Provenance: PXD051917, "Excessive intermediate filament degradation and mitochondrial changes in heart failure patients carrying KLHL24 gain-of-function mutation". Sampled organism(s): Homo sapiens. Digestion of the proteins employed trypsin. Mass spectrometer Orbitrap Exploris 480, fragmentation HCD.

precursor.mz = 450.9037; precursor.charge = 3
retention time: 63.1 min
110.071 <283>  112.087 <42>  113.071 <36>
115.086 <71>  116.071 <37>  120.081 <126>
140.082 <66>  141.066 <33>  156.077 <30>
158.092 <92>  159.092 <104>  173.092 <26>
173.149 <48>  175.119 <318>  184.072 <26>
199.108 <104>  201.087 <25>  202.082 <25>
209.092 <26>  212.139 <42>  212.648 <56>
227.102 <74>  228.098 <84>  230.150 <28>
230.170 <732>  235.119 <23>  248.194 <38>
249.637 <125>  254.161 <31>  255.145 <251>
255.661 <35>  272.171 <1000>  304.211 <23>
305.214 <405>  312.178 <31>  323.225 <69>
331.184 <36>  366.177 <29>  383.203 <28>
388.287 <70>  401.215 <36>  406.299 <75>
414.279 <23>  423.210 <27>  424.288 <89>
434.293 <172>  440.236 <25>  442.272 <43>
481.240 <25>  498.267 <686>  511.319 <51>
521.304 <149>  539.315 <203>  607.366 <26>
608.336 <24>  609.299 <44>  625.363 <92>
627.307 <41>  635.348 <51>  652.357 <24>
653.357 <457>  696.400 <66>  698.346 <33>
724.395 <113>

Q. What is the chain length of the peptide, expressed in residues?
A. A total of 9 residues.

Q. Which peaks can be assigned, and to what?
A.
- 272.17: y2
- 498.27: y4
- 653.36: b3
- 305.21: intact tag
- 175.12: y1
- 255.15: y2-NH3
- 539.32: b2
- 521.30: b2-H2O
- 120.08: Imm-F
- 249.64: y4++
- 724.40: b4
- 199.11: internal EP-CO
- 158.09: y1-NH3
- 625.36: a3
- 424.29: a1
- 227.10: internal EP
- 696.40: a4
- 635.35: b3-H2O
- 511.32: a2
- 609.30: y5-H2O
- 112.09: Imm-R-NH3
- 627.31: y5
- 401.22: y3
- 698.35: y6
- 254.16: y2-H2O
- 383.20: y3-H2O
- 184.07: internal SN-H2O
- 209.09: internal EP-H2O
- 173.09: internal AE-CO
- 201.09: internal AE
- 481.24: y4-NH3
- 202.08: internal SN

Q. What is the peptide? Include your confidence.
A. [TMTpro]-FSNAEPEPR - confident

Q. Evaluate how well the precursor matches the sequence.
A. Referenced to the computed m/z of 450.9039, the error is -0.6 ppm.

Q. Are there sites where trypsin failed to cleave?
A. No missed sites.

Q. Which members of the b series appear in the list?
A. b2, b3 and b4.

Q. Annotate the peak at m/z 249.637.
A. m/z 249.637 represents y4++, namely the last 4 residues (PEPR), charge 2+.